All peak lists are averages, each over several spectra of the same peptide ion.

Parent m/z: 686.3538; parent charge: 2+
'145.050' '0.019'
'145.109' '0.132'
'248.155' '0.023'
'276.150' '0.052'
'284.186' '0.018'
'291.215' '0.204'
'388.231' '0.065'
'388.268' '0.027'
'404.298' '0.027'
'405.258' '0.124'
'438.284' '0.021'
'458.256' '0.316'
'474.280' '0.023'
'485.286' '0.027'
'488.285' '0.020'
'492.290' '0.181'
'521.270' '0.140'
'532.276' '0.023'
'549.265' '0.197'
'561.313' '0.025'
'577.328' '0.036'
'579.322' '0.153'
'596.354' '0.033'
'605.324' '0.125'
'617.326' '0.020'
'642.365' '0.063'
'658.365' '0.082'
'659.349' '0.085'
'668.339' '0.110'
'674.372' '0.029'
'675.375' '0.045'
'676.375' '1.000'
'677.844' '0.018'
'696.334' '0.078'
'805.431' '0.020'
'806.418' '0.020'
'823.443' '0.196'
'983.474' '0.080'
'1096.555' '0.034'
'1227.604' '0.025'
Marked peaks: y1+ 291.215, y2+ 405.258, y3+ 492.290, y4+ 579.322, y5+ 676.375, y6+ 823.443, y7+ 983.474, y8+ 1096.555, b1+ 276.150, b3+ 549.265, b4+ 696.334, y2-NH3+ 388.231, y3-H2O+ 474.280, y4-H2O+ 561.313, y5-H2O+ 658.365, y5-NH3+ 659.349, y6-H2O+ 805.431, y6-NH3+ 806.418, a1+ 248.155, a3+ 521.270, a4+ 668.339, precursor-NH3++ 677.844, tag ion 145.109
Candidates, best first:
  (+144.10)-MLC(+57.02)FPSSNK(+144.10), firm, 99%
Modifications: an iTRAQ 4-plex tag on the N-terminus, carbamidomethylation on C3 and an iTRAQ 4-plex tag on K9 | Matched intensity: 78%

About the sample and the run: organism=Plasmodium falciparum. Frag. method: HCD.